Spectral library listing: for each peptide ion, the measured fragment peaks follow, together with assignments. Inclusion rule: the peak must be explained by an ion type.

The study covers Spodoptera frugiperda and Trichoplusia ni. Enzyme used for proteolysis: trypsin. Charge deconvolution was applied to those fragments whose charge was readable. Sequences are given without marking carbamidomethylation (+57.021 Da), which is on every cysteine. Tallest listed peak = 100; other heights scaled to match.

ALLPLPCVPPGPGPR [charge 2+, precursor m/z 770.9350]
157.134,14 <a2> / 175.119,8 <y1> / 183.149,22 <int(LP-CO)> /
185.129,25 <b2> / 211.144,13 <int(LP)> / 230.096,4 <int(PC-CO)> /
258.091,23 <int(PC)> / 298.212,6 <b3> / 357.159,20 <int(PCV)> /
395.266,6 <b4> / 580.323,5 <y6> / 660.348,6 <y7-NH3> /
677.373,65 <y7> / 776.441,12 <y8> / 936.474,6 <y9> /
1033.524,100 <y10> / 1146.610,7 <y11> / 1243.662,36 <y12>
Certainty: secure, 99%

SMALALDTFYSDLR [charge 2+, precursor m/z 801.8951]
120.081,33 <F immonium> / 136.075,68 <Y immonium> / 157.133,21 <int(AL-CO)> /
175.119,41 <y1> / 185.128,30 <int(AL)> / 191.085,43 <a2> /
219.079,78 <b2> / 256.165,14 <int(ALA)> / 272.105,12 <b3-H2O> /
288.202,92 <y2> / 290.116,100 <b3> / 456.227,10 <b5-H2O> /
653.323,14 <y5> / 901.438,57 <y7> / 1016.465,53 <y8> /
1129.549,51 <y9> / 1200.587,61 <y10> / 1313.668,16 <y11> /
1384.708,11 <y12>
Certainty: secure, 99%

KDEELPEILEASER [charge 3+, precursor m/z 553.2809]
158.092,7 <y1-NH3> / 175.119,37 <y1> / 215.139,14 <int(EL-CO)> /
217.082,7 <int(SE)> / 226.119,11 <b2-H2O> / 227.102,30 <b2-NH3> /
243.134,12 <int(EL)> / 244.129,13 <b2> / 304.162,6 <y2> /
340.186,14 <int(ELP)> / 355.158,8 <b3-H2O> / 374.119,7 <int(DEE)> /
374.168,8 <y3-NH3> / 391.193,25 <y3> / 462.231,79 <y4> /
484.202,6 <b4-H2O> / 502.214,8 <b4> / 573.261,19 <y5-H2O> /
587.304,11 <a5> / 591.273,100 <y5> / 597.286,11 <b5-H2O> /
615.298,55 <b5> / 704.357,73 <y6> / 813.398,12 <a7> /
817.440,17 <y7> / 823.381,6 <b7-H2O> / 841.393,71 <b7> /
926.482,9 <a8> / 946.482,7 <y8> / 954.477,31 <b8>
Certainty: secure, 99%

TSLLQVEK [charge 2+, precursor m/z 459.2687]
129.102,84 <y1-H2O> / 130.086,43 <y1-NH3> / 147.113,71 <y1> /
161.092,100 <a2> / 171.077,22 <b2-H2O> / 173.129,45 <int(SL-CO)> /
183.113,16 <int(SL-H2O)> / 189.087,55 <b2> / 199.181,54 <int(LL-CO)> /
201.123,49 <int(SL)> / 227.175,21 <int(LL)> / 242.150,48 <int(LQ)> /
258.145,33 <y2-H2O> / 276.155,34 <y2> / 284.160,29 <b3-H2O> /
355.234,34 <int(LLQ)> / 375.224,48 <y3> / 486.257,33 <y4-NH3> /
503.284,30 <y4> / 616.367,66 <y5> / 729.450,36 <y6> /
816.484,19 <y7>
Certainty: secure, 99%

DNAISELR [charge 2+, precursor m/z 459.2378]
158.092,13 <y1-NH3> / 175.119,44 <y1> / 202.082,13 <a2> /
212.066,16 <b2-H2O> / 213.051,15 <b2-NH3> / 217.082,8 <int(SE)> /
230.077,88 <b2> / 271.175,18 <y2-NH3> / 288.203,56 <y2> /
301.114,28 <b3> / 417.246,6 <y3> / 504.278,100 <y4> /
617.362,47 <y5> / 688.398,29 <y6>
Certainty: secure, 99%